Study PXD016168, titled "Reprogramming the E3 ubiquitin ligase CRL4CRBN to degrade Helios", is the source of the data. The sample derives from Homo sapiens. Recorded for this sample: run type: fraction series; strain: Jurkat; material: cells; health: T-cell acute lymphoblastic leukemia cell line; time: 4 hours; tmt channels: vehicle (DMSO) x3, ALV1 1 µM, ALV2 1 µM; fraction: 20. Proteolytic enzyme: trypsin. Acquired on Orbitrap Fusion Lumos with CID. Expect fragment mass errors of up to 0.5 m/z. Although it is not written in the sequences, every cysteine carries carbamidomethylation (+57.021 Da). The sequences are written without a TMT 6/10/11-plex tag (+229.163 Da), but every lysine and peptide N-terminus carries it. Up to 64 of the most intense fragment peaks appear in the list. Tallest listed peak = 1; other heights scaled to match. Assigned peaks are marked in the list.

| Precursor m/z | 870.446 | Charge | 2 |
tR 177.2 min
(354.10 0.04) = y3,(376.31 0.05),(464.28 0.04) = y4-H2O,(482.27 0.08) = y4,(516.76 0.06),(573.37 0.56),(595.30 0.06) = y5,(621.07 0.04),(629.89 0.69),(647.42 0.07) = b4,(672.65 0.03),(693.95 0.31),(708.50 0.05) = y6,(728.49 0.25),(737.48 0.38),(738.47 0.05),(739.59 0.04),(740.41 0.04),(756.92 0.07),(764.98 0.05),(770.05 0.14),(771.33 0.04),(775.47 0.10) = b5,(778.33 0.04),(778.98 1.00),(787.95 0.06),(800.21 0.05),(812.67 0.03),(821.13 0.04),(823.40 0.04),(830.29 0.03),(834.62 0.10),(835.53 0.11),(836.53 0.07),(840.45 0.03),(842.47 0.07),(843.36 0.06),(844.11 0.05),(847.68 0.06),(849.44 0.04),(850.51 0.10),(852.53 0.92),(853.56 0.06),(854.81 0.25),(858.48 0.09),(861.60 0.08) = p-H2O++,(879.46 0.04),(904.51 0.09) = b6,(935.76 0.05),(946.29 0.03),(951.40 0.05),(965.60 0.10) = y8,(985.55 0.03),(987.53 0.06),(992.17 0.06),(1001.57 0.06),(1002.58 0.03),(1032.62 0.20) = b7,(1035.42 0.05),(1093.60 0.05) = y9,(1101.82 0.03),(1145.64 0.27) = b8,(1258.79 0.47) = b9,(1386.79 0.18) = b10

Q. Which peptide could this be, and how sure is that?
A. SGCIQEQLLQSTF - 0.99

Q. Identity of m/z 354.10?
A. m/z 354.10 is y3: the last 3 residues (STF), charge 1+.

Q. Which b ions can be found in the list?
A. b4, b5, b6, b7, b8, b9 and b10.

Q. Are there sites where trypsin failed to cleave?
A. Count: 0.

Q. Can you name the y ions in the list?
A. y3, y4, y5, y6, y8 and y9.